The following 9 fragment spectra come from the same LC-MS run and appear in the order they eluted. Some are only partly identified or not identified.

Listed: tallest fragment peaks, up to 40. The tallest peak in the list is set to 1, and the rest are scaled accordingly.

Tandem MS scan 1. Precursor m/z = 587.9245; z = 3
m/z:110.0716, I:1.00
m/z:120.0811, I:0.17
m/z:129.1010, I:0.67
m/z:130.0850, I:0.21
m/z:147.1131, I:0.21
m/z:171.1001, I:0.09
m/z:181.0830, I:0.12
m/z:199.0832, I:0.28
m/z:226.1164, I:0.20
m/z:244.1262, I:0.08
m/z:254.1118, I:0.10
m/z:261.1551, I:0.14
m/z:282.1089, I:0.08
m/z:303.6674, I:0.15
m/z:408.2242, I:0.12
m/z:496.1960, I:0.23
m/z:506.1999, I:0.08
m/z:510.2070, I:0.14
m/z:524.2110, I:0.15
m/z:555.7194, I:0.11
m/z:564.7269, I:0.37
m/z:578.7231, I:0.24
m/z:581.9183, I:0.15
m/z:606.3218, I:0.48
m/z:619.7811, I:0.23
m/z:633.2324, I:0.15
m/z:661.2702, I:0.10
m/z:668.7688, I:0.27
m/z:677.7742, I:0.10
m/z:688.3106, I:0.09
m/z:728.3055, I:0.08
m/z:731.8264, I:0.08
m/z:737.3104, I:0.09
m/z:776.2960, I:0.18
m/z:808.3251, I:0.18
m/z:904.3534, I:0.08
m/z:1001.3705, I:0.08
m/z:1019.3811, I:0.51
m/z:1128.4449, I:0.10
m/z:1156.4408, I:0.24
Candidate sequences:
- TD(-18.01)TSHHDQDHPTFNK (35%)
- T(-18.01)DTSHHDQDHPTFNK (25%)
- TDT(-18.01)SHHDQDHPTFNK (25%)
Measured neutral mass: 1760.752 Da
Matched peaks (first sequence):
110.07  Imm-H
120.08  Imm-F
129.10  y1-H2O
130.09  y1-NH3
147.11  y1
244.13  y2-NH3
261.16  y2
282.11  b3-H2O
303.67  y5++
408.22  y3
506.20  b5-H2O
524.21  b5
578.72  b10++
581.92  parent-H2O+++
606.32  y5
619.78  y10++
661.27  b6
668.77  b12-H2O++
677.77  b12++
688.31  y11++
731.83  y12++
776.30  b7
808.33  b14++
904.35  b8
1001.37  b9-H2O
1019.38  b9
1128.44  a10
1156.44  b10

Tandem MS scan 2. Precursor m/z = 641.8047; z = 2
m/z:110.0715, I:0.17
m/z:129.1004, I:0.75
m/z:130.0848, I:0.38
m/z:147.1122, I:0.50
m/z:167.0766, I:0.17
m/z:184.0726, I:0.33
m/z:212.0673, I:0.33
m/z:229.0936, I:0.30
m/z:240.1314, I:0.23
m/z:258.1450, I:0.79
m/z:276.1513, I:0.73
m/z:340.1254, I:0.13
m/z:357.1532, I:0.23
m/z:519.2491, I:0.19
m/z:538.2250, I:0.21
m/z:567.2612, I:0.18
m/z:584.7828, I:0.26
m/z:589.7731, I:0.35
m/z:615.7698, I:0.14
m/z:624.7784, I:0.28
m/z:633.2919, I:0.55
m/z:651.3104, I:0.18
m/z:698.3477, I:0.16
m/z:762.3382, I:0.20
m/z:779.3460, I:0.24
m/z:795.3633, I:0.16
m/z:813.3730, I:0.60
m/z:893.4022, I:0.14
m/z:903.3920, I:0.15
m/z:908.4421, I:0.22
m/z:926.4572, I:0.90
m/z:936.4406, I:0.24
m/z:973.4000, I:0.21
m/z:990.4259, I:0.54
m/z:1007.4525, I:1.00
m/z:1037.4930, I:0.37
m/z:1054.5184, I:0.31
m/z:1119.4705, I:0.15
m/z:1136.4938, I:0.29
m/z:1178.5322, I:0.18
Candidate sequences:
- NNQIDH(+57.02)IDEK (70%)
- other (30%)
Measured neutral mass: 1281.595 Da
Matched peaks:
110.07  Imm-H
130.08  y1-NH3
147.11  y1
212.07  b2-NH3
229.09  b2
258.15  y2-H2O
276.15  y2
340.13  b3-NH3
357.15  b3
519.25  y8-NH3++
538.23  internal-DH(+57.02)ID
584.78  y9++
633.29  parent-NH3++
698.35  y5
779.35  b6
795.36  y6-H2O
813.37  y6
908.44  y7-H2O
926.46  y7
990.43  b8-NH3
1007.45  b8
1037.49  y8-NH3
1054.52  y8
1119.47  b9-NH3
1136.49  b9

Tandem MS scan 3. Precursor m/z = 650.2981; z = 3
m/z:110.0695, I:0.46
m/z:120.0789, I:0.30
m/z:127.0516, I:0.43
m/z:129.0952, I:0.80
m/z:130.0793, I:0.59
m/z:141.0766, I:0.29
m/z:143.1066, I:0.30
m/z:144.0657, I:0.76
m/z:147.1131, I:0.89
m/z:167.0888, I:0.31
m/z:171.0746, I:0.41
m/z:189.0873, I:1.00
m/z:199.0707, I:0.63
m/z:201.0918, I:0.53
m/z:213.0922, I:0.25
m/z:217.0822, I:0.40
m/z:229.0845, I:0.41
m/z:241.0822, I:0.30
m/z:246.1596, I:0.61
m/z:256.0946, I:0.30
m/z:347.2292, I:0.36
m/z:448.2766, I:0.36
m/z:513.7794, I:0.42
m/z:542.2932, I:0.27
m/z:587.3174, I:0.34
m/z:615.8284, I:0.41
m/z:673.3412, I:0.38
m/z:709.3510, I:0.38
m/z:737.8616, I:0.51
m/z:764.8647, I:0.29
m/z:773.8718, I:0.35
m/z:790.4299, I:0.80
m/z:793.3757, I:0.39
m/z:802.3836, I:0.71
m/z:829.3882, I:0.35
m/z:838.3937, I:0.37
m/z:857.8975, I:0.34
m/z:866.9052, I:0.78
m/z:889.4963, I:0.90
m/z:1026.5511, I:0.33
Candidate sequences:
- DTEEEDFH(+57.02)VDQVTTVK (35%)
- DTEEED(+57.02)FHVDQVTTVK (25%)
- other (40%)
Measured neutral mass: 1947.872 Da
Matched peaks (first sequence):
110.07  Imm-H
120.08  Imm-F
147.11  y1
189.09  a2
199.07  b2-H2O
217.08  b2
347.23  y3
448.28  y4
542.29  y9++
615.83  y10++
673.34  y11++
737.86  y12++
790.43  y7
793.38  y13-H2O++
802.38  y13++
857.90  y14-H2O++
866.91  y14++
889.50  y8

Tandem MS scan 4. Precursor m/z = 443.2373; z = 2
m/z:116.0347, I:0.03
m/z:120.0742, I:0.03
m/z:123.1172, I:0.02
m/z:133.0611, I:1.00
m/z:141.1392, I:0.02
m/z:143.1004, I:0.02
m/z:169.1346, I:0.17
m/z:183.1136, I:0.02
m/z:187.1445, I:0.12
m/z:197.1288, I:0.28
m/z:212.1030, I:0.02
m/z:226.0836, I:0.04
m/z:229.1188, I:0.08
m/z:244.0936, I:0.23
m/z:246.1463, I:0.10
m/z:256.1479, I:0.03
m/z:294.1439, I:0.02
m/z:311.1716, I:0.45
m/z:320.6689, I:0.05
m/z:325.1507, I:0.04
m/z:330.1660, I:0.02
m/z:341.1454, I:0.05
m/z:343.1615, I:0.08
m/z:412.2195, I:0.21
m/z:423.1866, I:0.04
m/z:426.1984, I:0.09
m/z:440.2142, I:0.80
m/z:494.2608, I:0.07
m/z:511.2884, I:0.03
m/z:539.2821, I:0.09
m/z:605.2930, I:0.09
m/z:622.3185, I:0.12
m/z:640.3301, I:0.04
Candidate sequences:
- (+26.02)-VANEVTLN (85%)
- other (15%)
Theoretical neutral mass: 884.4603 Da; Precursor mass error: -0.3 ppm; Explained intensity: 86%; Measured neutral mass: 884.460 Da; Residues the ladder does not order: V1-A2
Matched peaks:
116.03  y1-NH3
133.06  y1
169.13  a2
197.13  b2
226.08  internal-NE-H2O
229.12  y2-NH3
244.09  internal-NE
246.15  y2
294.14  b3-NH3
311.17  b3
325.15  internal-NEV-H2O
330.17  y3-NH3
343.16  internal-NEV
412.22  a4
423.19  b4-NH3
440.21  b4
511.29  a5
539.28  b5
622.32  b6-H2O
640.33  b6

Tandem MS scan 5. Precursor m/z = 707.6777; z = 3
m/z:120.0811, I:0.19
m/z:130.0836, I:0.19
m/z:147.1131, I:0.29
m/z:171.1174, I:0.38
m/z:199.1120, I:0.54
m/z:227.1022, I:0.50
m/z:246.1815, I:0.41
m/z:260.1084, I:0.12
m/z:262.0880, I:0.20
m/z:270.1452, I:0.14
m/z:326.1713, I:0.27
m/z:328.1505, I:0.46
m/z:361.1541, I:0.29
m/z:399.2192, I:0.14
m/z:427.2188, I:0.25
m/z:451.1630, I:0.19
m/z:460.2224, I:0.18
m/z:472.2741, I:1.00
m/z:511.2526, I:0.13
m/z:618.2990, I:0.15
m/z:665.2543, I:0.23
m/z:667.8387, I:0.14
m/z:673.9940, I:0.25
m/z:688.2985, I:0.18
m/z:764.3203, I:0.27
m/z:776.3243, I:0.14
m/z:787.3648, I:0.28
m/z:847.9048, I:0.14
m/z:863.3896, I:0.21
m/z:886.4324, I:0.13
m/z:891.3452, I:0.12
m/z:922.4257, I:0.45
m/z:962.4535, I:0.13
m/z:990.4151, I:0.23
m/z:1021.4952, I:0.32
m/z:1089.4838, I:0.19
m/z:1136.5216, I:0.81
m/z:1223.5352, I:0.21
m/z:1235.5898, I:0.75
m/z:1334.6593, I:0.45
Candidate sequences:
- TPEVTC(+57.02)VVVDVSHED(-18.01)PEVK (35%)
- TPEVTC(+57.02)VVVDVS(-18.01)HEDPEVK (25%)
- TPEVTC(+57.02)VVVDVSHE(-18.01)DPEVK (25%)
Measured neutral mass: 2120.011 Da
Matched peaks (first sequence):
147.11  y1
227.10  internal-PE
246.18  y2
260.11  internal-C(+57.02)V
262.09  internal-TC(+57.02)
326.17  internal-PEV
328.15  b3
361.15  internal-VTC(+57.02)
427.22  b4
460.22  internal-VTC(+57.02)V
472.27  y4
511.25  y9++
618.30  y11++
667.84  y12++
673.99  y18+++
688.30  b6
787.36  b7
847.90  y15++
886.43  b8
922.43  y8
1021.50  y9
1136.52  y10
1235.59  y11
1334.66  y12

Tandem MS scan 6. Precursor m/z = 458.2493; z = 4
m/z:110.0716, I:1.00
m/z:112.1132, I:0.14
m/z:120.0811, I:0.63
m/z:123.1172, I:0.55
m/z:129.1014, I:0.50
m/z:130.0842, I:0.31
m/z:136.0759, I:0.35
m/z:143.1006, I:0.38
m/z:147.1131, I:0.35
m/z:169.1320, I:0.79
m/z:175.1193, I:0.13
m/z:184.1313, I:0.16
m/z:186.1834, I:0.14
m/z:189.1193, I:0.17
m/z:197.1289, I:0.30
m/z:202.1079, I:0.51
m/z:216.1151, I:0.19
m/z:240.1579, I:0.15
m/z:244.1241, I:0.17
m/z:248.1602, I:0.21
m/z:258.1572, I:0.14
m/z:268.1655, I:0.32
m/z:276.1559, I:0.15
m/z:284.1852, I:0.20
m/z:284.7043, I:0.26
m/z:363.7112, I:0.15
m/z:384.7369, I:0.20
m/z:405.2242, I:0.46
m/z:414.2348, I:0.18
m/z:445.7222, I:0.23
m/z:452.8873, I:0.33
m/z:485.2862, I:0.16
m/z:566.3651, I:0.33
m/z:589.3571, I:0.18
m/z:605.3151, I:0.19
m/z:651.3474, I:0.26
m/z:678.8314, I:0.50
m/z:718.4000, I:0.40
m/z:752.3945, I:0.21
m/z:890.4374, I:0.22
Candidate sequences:
- (+26.02)-LQHLENELTHDIITK (85%)
- other (15%)
Theoretical neutral mass: 1828.9683 Da; Precursor mass error: -0.1 ppm; Explained intensity: 42%; Measured neutral mass: 1828.968 Da; Residues the ladder does not order: L1-Q2, L4-E7
Matched peaks:
110.07  Imm-H
112.11  a1
129.10  y1-H2O
130.08  y1-NH3
147.11  y1
248.16  y2
268.17  b2
363.71  y6++
405.22  b3
414.23  y7++
445.72  b7++
452.89  b11+++
589.36  y5
678.83  b11++
890.44  b7

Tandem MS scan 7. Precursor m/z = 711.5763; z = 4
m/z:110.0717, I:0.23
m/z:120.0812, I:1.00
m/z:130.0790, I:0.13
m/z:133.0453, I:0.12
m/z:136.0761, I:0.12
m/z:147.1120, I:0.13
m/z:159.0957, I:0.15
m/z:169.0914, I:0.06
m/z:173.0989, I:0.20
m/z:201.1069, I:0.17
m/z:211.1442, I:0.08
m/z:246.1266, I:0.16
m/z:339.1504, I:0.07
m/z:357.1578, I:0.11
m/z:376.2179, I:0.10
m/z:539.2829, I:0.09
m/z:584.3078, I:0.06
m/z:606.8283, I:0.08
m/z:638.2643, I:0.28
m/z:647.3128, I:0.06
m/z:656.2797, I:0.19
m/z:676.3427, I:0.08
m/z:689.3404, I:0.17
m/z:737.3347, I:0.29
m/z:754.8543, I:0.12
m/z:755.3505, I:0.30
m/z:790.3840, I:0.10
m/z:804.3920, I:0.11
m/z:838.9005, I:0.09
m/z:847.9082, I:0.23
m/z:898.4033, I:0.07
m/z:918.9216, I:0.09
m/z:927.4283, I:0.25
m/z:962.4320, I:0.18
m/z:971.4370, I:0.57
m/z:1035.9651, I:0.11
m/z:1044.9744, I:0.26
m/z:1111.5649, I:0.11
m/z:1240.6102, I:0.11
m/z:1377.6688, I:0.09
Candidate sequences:
- (+42.01)-WQQGNVFSC(+57.02)SVMHEALHNHYTQK (90%)
Theoretical neutral mass: 2842.2704 Da; Precursor mass error: +2.0 ppm; Explained intensity: 76%; Measured neutral mass: 2842.276 Da; Residues the ladder does not order: W1-Q2, Q3-N5, S8-C9, A15-H17, T21-Q22
Matched peaks:
110.07  Imm-H
120.08  Imm-F
136.08  Imm-Y
147.11  y1
357.16  b2
376.22  y3
539.28  y4
638.26  b5-H2O
656.28  b5
676.34  y5
689.34  y11++
737.33  b6-H2O
754.85  y12++
755.35  b6
790.38  y6
804.39  y13++
838.90  y14-H2O++
847.91  y14++
918.92  y15-H2O++
962.43  y16-H2O++
971.44  y16++
1035.97  y17-H2O++
1044.97  y17++
1111.56  y9
1240.61  y10
1377.67  y11

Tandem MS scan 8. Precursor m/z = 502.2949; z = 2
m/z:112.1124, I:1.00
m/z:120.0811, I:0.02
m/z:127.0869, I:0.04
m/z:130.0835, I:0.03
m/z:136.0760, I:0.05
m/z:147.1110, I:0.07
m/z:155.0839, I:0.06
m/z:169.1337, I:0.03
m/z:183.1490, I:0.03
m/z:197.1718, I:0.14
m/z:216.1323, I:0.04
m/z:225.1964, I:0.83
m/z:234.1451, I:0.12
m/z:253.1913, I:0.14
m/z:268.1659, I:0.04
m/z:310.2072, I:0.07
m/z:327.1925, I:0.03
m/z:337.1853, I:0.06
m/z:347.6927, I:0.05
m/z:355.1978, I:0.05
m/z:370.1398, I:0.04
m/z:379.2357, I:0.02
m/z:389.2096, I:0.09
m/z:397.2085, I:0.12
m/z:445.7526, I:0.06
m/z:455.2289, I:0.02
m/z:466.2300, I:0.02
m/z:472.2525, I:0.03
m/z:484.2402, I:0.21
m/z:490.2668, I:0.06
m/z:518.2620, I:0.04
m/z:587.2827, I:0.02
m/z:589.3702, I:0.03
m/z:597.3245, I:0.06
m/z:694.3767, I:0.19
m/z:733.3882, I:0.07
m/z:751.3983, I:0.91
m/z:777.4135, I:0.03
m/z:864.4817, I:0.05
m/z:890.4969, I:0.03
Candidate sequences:
- LLTVPFE(+57.02)K (30%)
- RLGTRGQSK selected as M+1 (10%)
- other (60%)
Measured neutral mass: 1002.575 Da
Matched peaks (first sequence):
120.08  Imm-F
147.11  y1
389.21  y6++
445.75  y7++
777.41  y6
890.50  y7

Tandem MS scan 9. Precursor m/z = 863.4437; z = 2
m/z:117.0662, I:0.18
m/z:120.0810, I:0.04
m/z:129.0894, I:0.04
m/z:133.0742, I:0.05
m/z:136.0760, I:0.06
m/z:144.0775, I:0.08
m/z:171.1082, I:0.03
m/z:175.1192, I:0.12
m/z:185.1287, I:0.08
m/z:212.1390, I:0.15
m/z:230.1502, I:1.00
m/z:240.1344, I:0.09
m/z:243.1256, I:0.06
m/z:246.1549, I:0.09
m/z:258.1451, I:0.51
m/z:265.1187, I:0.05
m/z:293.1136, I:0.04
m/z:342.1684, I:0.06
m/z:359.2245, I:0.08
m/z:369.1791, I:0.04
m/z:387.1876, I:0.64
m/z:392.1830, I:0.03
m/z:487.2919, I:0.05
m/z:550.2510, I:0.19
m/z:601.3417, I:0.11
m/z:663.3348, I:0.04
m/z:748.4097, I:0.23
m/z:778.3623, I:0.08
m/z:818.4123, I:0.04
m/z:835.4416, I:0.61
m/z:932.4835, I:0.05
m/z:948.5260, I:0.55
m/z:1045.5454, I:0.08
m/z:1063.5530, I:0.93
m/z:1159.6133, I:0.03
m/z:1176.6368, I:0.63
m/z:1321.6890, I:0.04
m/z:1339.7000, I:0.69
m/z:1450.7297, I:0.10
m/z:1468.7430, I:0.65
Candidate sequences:
- (+57.02)-SLEYLDLSFNQIAR (65%)
- other (35%)
Measured neutral mass: 1724.873 Da
Matched peaks:
117.07  a1
120.08  Imm-F
136.08  Imm-Y
175.12  y1
185.13  internal-IA
230.15  a2
240.13  b2-H2O
246.15  y2
258.15  b2
265.12  internal-EY-CO
293.11  internal-EY
369.18  b3-H2O
387.19  b3
392.18  internal-YLD
550.25  b4
601.34  y5
663.33  b5
748.41  y6
778.36  b6
818.41  y7-NH3
835.44  y7
948.53  y8
1045.55  y9-H2O
1063.55  y9
1159.61  y10-NH3
1176.64  y10
1321.69  y11-H2O
1339.70  y11
1450.73  y12-H2O
1468.74  y12

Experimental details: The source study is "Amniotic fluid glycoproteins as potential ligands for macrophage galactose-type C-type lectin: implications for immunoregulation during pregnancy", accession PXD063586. This one is from Homo sapiens. Sample conditions: material: amniotic fluid. Proteins were subjected to digestion with trypsin. Instrument for these spectra: Orbitrap Exploris 480.